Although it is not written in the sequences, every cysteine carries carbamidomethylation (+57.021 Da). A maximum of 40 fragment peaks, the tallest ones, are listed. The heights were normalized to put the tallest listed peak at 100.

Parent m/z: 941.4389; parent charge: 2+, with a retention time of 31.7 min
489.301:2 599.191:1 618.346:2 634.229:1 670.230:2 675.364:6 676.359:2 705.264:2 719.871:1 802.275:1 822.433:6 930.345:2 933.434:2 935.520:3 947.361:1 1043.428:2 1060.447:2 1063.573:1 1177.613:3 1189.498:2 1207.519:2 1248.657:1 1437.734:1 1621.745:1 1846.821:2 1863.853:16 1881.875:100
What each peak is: 489.301 (y4), 618.346 (y5 +E), 675.364 (y6 +G), 822.433 (y7 +F), 935.520 (y8 +L), 1063.573 (y9 +Q), 1177.613 (y10 +N), 1248.657 (y11 +A), 634.229 (b6), 705.264 (b7 +A), 947.361 (b9 +NQ), 1060.447 (b10 +L), 1207.519 (b11 +F), 1621.745 (y15-NH3), 802.275 (b8-NH3), 930.345 (b9-NH3), 1043.428 (b10-NH3), 1189.498 (b11-H2O), 1881.875 (p)
Candidate: QDSDSTANQLFGELQTK
Certainty: 0.99
Matched intensity: 83%
From protein: Uncharacterized protein (PDIGIT_LOCUS4824, A0A9W4XNP3)
Protein positions: 1316-1332
Organism: Periconia digitata
Precursor neutral mass: 1880.863 Da
Residues whose order the peaks leave open: Q1-T6, L14-K17

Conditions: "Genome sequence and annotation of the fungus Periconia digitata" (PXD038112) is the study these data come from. Organism(s): Periconia digitata. Recorded for this sample: strain: Y3 (CNCM I-4278); material: mycelium. The digesting enzyme was trypsin. Measured on timsTOF Pro.